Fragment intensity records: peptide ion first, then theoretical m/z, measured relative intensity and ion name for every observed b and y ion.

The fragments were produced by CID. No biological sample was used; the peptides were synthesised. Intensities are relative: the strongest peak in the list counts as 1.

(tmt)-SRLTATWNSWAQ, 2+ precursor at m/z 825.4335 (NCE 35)
404.193 <0.020> [y(3)]
430.264 <0.020> [b(6)(2+)]
473.303 <0.050> [b(2)]
491.225 <0.030> [y(4)]
523.303 <0.040> [b(7)(2+)]
580.325 <0.170> [b(8)(2+)]
586.387 <0.040> [b(3)]
605.268 <0.050> [y(5)]
623.841 <0.370> [b(9)(2+)]
667.336 <0.040> [y(11)(2+)]
687.435 <0.150> [b(4)]
716.880 <0.660> [b(10)(2+)]
752.399 <1.000> [b(11)(2+)]
758.472 <0.180> [b(5)]
791.347 <0.080> [y(6)]
859.520 <0.080> [b(6)]
892.395 <0.030> [y(7)]
963.432 <0.020> [y(8)]
1045.599 <0.140> [b(7)]
1064.480 <0.020> [y(9)]
1159.642 <0.130> [b(8)]
1177.564 <0.010> [y(10)]
1246.674 <0.170> [b(9)]
1333.665 <0.010> [y(11)]
1432.753 <0.100> [b(10)]
1503.791 <0.100> [b(11)]

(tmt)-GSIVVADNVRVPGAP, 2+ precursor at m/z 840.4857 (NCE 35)
287.192 <0.020> [b(1)]
341.182 <0.030> [y(4)]
374.224 <0.070> [b(2)]
487.308 <0.120> [b(3)]
586.376 <0.230> [b(4)]
596.352 <0.060> [y(6)]
597.336 <0.030> [y(12)(2+)]
620.864 <0.290> [b(10)(2+)]
653.878 <0.030> [y(13)(2+)]
670.398 <0.200> [b(11)(2+)]
685.445 <0.140> [b(5)]
695.420 <0.050> [y(7)]
697.394 <0.030> [y(14)(2+)]
718.925 <0.050> [b(12)(2+)]
747.435 <0.170> [b(13)(2+)]
756.482 <0.130> [b(6)]
782.954 <1.000> [b(14)(2+)]
809.463 <0.770> [y(8)]
871.509 <0.450> [b(7)]
924.490 <0.080> [y(9)]
985.552 <0.060> [b(8)]
995.527 <0.190> [y(10)]
1084.620 <0.040> [b(9)]
1094.595 <0.190> [y(11)]
1193.664 <0.110> [y(12)]
1240.721 <0.040> [b(10)]
1306.748 <0.020> [y(13)]
1339.790 <0.060> [b(11)]
1393.780 <0.020> [y(14)]
1564.901 <0.020> [b(14)]

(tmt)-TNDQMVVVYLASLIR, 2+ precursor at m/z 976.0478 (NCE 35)
331.218 <0.040> [b(1)]
401.287 <0.020> [y(3)]
445.261 <0.070> [b(2)]
488.319 <0.080> [y(4)]
559.356 <0.340> [y(5)]
560.288 <0.880> [b(3)]
672.440 <0.070> [y(6)]
688.346 <0.160> [b(4)]
753.921 <0.020> [y(13)(2+)]
810.943 <0.010> [y(14)(2+)]
819.387 <0.240> [b(5)]
835.504 <0.190> [y(7)]
918.455 <0.310> [b(6)]
934.572 <0.210> [y(8)]
1017.524 <0.280> [b(7)]
1033.641 <0.250> [y(9)]
1116.592 <0.220> [b(8)]
1132.709 <0.190> [y(10)]
1263.749 <0.170> [y(11)]
1279.655 <0.110> [b(9)]
1391.808 <1.000> [y(12)]
1392.740 <0.550> [b(10)]
1463.777 <0.080> [b(11)]
1506.835 <0.080> [y(13)]
1550.809 <0.030> [b(12)]
1620.878 <0.130> [y(14)]
1776.977 <0.090> [b(14)]

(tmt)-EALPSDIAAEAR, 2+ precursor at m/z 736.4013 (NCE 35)
246.156 <0.180> [y(2)]
359.213 <0.260> [b(1)]
430.250 <0.520> [b(2)]
446.236 <0.020> [y(4)]
517.273 <0.040> [y(5)]
543.334 <0.760> [b(3)]
630.357 <0.820> [y(6)]
640.387 <0.020> [b(4)]
745.384 <0.030> [y(7)]
832.416 <0.030> [y(8)]
842.446 <0.780> [b(6)]
929.469 <1.000> [y(9)]
955.530 <0.100> [b(7)]
1026.567 <0.100> [b(8)]
1042.553 <0.180> [y(10)]
1097.604 <0.090> [b(9)]
1113.590 <0.250> [y(11)]
1226.647 <0.300> [b(10)]
1297.684 <0.070> [b(11)]

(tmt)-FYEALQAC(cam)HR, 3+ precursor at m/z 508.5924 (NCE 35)
175.119 <0.080> [y(1)]
236.608 <0.020> [y(3)(2+)]
272.126 <0.060> [y(4)(2+)]
312.178 <0.080> [y(2)]
336.156 <0.060> [y(5)(2+)]
377.239 <0.050> [b(1)]
392.698 <0.100> [y(6)(2+)]
428.216 <0.150> [y(7)(2+)]
472.209 <0.360> [y(3)]
492.738 <0.030> [y(8)(2+)]
540.302 <0.080> [b(2)]
543.246 <0.750> [y(4)]
574.269 <0.030> [y(9)(2+)]
669.345 <0.370> [b(3)]
671.304 <0.650> [y(5)]
675.329 <0.100> [b(9)(2+)]
740.382 <1.000> [b(4)]
784.388 <0.060> [y(6)]
853.466 <0.250> [b(5)]
855.425 <0.030> [y(7)]
981.524 <0.030> [b(6)]
1052.561 <0.020> [b(7)]

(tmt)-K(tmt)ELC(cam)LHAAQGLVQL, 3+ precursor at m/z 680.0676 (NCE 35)
260.160 <0.037> [y(2)]
359.229 <0.024> [y(3)]
551.838 <0.366> [b(5)(2+)]
587.428 <0.012> [b(1)]
620.368 <0.085> [b(6)(2+)]
655.886 <0.085> [b(7)(2+)]
657.393 <0.024> [y(6)]
661.866 <0.012> [y(12)(2+)]
691.405 <0.061> [b(8)(2+)]
755.434 <0.134> [b(9)(2+)]
783.945 <0.110> [b(10)(2+)]
840.487 <0.512> [b(11)(2+)]
890.021 <1.000> [b(12)(2+)]
954.050 <0.037> [b(13)(2+)]

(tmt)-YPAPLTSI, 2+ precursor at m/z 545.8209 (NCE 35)
219.134 <0.400> [y(2)]
320.182 <0.360> [y(3)]
393.234 <0.120> [b(1)]
490.286 <0.080> [b(2)]
530.318 <1.000> [y(5)]
561.323 <0.920> [b(3)]
698.408 <0.160> [y(7)]
771.460 <0.840> [b(5)]
872.508 <0.960> [b(6)]
959.540 <0.040> [b(7)]

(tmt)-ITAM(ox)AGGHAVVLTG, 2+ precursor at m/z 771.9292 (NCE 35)
343.254 <0.010> [b(1)]
492.760 <0.130> [b(8)(2+)]
514.763 <0.030> [y(11)(2+)]
528.279 <0.320> [b(9)(2+)]
577.813 <0.620> [b(10)(2+)]
627.347 <1.000> [b(11)(2+)]
662.374 <0.020> [b(4)]
683.889 <0.540> [b(12)(2+)]
696.404 <0.030> [y(7)]
733.412 <0.050> [b(5)]
734.413 <0.270> [b(13)(2+)]
753.425 <0.040> [y(8)]
847.455 <0.020> [b(7)]
984.513 <0.030> [b(8)]
1055.551 <0.020> [b(9)]
1154.619 <0.020> [b(10)]

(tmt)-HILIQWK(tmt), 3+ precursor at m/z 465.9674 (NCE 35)
240.660 <0.010> [b(2)(2+)]
281.681 <0.050> [y(2)(2+)]
297.202 <0.160> [b(3)(2+)]
345.710 <0.180> [y(3)(2+)]
353.744 <0.340> [b(4)(2+)]
367.229 <0.030> [b(1)]
376.276 <0.370> [y(1)]
402.252 <0.200> [y(4)(2+)]
417.774 <1.000> [b(5)(2+)]
480.313 <0.100> [b(2)]
510.813 <0.160> [b(6)(2+)]
562.355 <0.750> [y(2)]
593.397 <0.470> [b(3)]
690.414 <0.230> [y(3)]
706.481 <0.290> [b(4)]
803.498 <0.020> [y(4)]
834.540 <0.090> [b(5)]

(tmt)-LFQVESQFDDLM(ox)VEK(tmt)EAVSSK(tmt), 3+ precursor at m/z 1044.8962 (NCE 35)
343.254 <0.229> [b(1)]
376.276 <0.257> [y(1)]
463.308 <0.171> [y(2)]
490.323 <0.257> [b(2)]
550.340 <0.571> [y(3)]
603.877 <0.600> [y(7)(2+)]
618.381 <0.428> [b(3)]
649.408 <0.229> [y(4)]
668.398 <0.200> [y(8)(2+)]
717.450 <0.571> [b(4)]
720.445 <0.486> [y(5)]
791.450 <0.143> [y(10)(2+)]
846.492 <0.771> [b(5)]
847.992 <1.000> [y(11)(2+)]
849.488 <0.371> [y(6)]
905.505 <0.857> [y(12)(2+)]
933.524 <0.200> [b(6)]
963.019 <0.229> [y(13)(2+)]
1036.553 <0.229> [y(14)(2+)]
1061.583 <0.257> [b(7)]
1100.582 <0.086> [y(15)(2+)]
1142.600 <0.229> [b(15)(2+)]
1144.098 <0.428> [y(16)(2+)]
1206.746 <0.286> [y(7)]
1208.651 <0.543> [b(8)]
1242.640 <0.428> [b(17)(2+)]
1258.154 <0.314> [y(18)(2+)]
1292.174 <0.514> [b(18)(2+)]
1323.678 <0.571> [b(9)]
1335.788 <0.314> [y(8)]
1379.207 <0.143> [b(20)(2+)]
1395.717 <0.657> [y(20)(2+)]
1434.857 <0.086> [y(9)]
1438.705 <0.800> [b(10)]
1551.789 <0.143> [b(11)]
1698.825 <0.029> [b(12)]
1797.893 <0.057> [b(13)]
1926.936 <0.057> [b(14)]